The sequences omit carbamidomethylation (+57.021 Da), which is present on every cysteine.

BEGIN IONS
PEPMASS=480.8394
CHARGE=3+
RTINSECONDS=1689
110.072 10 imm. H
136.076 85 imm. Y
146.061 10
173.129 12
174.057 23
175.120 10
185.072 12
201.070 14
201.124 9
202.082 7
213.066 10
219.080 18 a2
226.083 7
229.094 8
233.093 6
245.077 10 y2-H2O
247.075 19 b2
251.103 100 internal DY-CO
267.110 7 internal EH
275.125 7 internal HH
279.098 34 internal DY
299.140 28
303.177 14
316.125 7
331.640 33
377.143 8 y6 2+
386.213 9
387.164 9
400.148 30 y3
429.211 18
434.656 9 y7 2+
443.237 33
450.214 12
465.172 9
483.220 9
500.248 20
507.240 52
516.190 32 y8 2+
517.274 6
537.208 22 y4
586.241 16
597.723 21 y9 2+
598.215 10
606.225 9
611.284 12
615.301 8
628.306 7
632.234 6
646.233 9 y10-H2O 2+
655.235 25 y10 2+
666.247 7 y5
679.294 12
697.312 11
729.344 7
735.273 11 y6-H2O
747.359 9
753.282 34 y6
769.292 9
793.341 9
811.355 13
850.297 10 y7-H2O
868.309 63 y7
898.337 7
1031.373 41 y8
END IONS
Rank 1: MDYYDSEHHED
Estimated probability: 0.99
Molecular formula: C60H77N15O25S
Precursor error: +1.9 ppm
Matched intensity: 53%
Bonds covered: 8 of 10
Source protein: Bifunctional 3'-phosphoadenosine 5'-phosphosulfate synthase 1 (PAPSS1, O43252)
Position in protein: 572-582
Organism: Homo sapiens
Stretches of unproven order: H9-D11

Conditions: The sample was sourced from Homo sapiens. Peptide fragmentation: HCD.